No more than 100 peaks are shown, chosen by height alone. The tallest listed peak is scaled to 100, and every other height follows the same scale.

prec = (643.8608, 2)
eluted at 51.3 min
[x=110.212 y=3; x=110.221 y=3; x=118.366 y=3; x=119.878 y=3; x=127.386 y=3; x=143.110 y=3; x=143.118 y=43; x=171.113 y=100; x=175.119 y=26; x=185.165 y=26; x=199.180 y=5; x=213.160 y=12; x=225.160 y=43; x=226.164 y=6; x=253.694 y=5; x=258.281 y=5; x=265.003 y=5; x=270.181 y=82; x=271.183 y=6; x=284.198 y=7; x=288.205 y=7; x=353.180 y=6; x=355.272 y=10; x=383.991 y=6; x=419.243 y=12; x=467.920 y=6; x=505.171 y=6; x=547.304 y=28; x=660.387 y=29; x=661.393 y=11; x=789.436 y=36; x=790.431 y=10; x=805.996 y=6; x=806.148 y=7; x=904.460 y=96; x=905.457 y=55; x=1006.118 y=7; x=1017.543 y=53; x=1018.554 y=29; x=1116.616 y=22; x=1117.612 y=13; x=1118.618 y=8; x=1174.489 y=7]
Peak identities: 175.119 y(1) +R, 288.205 y(2) +I, 419.243 y(3) +M, 547.304 y(4) +Q, 660.387 y(5) +I, 789.436 y(6) +E, 904.460 y(7) +D, 1017.543 y(8) +I, 1116.616 y(9) +V, 171.113 b(2) +VA, 270.181 b(3) +V, 143.118 a(2), 185.165 internal VI-CO, 213.160 internal VI, 284.198 internal AVI, 271.183 b(3) 13C, 661.393 y(5) 13C, 905.457 y(7) 13C, 1018.554 y(8) 13C, 1117.612 y(9) 13C, 1118.618 y(9) 13C2
Plausible peptides:
1. VAVIDEIQMIR (confidence 0.99)
Modifications: none | Chemical formula: C56H99N15O17S | Theoretical neutral mass: 1285.7064 Da | Bond coverage: 9 of 10 | Species: Homo sapiens | Observed mass: 1285.707 Da | Residues the ladder does not order: V1-A2

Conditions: Biological source: Homo sapiens. Peptides were fragmented with HCD.